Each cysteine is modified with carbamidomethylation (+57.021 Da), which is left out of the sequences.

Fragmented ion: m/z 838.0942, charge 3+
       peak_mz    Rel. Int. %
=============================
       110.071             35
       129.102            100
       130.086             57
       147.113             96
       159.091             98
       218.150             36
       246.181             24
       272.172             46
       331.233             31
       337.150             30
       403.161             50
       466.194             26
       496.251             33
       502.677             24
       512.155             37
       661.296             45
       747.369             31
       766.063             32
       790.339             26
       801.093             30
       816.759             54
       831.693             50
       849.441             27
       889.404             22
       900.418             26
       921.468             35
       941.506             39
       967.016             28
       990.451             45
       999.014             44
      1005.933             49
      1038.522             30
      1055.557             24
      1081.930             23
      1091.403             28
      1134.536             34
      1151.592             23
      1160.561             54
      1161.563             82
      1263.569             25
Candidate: TDWLDGKHVVFGHVKEGM[Oxidation]DVVK
Confidence: very likely, 90%
Next best: none found
Cleavages seen: 8 of 21 | Species: Homo sapiens
Annotated peaks:
imm(H): 110.071
y1-H2O: 129.102
y1-NH3: 130.086
y1: 147.113
imm(W): 159.091
y2: 246.181
b3: 403.161
y20+++: 766.063
prec-CH4SO+++: 816.759
y8: 921.468
y17++: 941.506
y18-CH4SO++: 967.016
y18++: 999.014
y19++: 1055.557
b10: 1151.592

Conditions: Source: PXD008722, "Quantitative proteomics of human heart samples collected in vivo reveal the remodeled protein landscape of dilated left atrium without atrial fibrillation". Sample from Homo sapiens. Sample details: material: right atrium biopsy; clinical group: mitral valve regurgitation; fraction: 4. Digestion of the proteins employed trypsin. The instrument was Q Exactive, and the fragmentation method was HCD.